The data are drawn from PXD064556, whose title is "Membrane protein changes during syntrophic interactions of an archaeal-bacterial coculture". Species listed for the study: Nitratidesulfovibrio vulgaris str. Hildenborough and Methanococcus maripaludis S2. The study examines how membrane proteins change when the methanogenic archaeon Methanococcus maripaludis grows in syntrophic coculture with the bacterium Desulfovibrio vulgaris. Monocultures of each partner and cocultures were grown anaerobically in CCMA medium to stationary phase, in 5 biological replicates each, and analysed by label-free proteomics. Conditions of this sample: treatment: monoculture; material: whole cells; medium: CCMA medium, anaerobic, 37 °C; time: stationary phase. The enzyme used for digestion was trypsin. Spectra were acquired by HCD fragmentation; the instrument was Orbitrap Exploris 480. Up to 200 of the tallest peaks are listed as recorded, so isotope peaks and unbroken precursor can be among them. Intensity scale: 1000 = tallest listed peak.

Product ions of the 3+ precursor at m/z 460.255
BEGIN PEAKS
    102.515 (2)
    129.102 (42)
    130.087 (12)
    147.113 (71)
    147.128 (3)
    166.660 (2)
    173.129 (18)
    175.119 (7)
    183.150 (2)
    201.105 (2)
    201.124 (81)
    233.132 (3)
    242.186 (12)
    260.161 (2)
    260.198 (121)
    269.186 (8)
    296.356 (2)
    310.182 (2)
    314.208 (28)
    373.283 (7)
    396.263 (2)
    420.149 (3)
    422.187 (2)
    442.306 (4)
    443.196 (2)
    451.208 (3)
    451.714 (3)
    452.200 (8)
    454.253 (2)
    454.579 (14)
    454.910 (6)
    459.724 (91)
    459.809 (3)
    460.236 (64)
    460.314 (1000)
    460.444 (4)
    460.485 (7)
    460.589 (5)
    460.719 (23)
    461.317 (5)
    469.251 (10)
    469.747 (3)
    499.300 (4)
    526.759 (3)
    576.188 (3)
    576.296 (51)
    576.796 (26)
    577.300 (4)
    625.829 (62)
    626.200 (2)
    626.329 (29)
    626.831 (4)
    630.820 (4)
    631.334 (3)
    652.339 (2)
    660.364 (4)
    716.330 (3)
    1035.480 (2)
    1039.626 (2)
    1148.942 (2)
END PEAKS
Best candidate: KVVDRENSYIR (confidence 0.99)
Elemental formula: C59H99N19O19; Theoretical neutral mass: 1377.7365 Da; Cleavages seen: 6 of 10; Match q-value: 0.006; Organism: Methanococcus maripaludis; Order not fixed by the main ion series: R5-E6, N7-I10
Identified fragments:
mz,ion
175.119,y1
652.339,y5
469.251,y7^2
526.759,y8^2
576.296,y9^2
625.829,y10^2
1035.480,y8-NH3
454.253,precursor-H2O^3
454.579,precursor-NH3^3
454.910,precursor-NH3^3 isotope
576.796,y9^2 isotope
577.300,y9^2 2nd isotope
626.329,y10^2 isotope
626.831,y10^2 2nd isotope